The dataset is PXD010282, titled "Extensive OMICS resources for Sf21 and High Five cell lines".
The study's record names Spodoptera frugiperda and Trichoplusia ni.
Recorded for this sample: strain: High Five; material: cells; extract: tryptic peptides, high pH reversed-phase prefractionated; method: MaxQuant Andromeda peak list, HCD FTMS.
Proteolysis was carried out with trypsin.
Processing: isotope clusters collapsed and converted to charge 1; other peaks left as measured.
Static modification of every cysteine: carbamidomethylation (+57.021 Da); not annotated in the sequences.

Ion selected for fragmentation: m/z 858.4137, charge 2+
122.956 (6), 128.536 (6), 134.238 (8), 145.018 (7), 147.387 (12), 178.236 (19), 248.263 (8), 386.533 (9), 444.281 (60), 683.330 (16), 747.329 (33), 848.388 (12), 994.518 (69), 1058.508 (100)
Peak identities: 747.329 -> y6, 848.388 -> y7, 1058.508 -> y9, 683.330 -> y6-CH4SO, 994.518 -> y9-CH4SO
Sequence: SLNTGGGAPLTPAM(+15.99)CPR
ID confidence: toss-up, 60%
Not ruled out: something unlisted (toss-up, 40%)
Precursor neutral mass: 1714.813 Da